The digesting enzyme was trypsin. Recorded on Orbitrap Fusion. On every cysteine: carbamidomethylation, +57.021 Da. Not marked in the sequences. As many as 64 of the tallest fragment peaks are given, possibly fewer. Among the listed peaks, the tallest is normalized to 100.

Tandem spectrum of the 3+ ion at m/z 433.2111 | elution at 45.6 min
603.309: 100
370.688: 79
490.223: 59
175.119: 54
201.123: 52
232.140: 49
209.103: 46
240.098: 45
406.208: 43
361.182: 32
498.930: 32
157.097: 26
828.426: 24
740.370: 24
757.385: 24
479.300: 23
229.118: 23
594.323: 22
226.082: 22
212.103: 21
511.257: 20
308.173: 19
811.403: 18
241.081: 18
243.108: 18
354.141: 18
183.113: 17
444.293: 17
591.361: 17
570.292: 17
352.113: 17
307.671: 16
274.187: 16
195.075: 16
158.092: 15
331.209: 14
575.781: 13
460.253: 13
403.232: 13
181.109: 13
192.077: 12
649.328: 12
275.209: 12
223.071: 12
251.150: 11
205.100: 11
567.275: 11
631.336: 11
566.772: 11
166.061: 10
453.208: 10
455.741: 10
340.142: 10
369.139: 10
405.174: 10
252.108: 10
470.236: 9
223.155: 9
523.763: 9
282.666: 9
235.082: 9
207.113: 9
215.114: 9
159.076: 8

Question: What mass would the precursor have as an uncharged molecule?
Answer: 1296.611 Da, obtained as 3 × (m/z − 1.00728).

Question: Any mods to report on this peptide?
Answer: Negative.

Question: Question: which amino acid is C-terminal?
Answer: Arginine [R].

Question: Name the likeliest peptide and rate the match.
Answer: NHGCTHFIVGR (prob. 0.95)

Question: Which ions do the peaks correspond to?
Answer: 158.092 y1-17 | 175.119 y1 | 215.114 y2-17 | 226.082 b4-18^2 | 232.140 y2 | 235.082 b4^2 | 252.108 b2 | 331.209 y3 | 354.141 b6^2 | 444.293 y4 | 523.763 y9^2 | 591.361 y5
Further peaks fit a co-eluting peptide: EQEVAHLEEGR (3+, m/z 432.88): 361.182 y3 | 490.223 y4 | 603.309 y5 | 740.370 y6 | 811.403 y7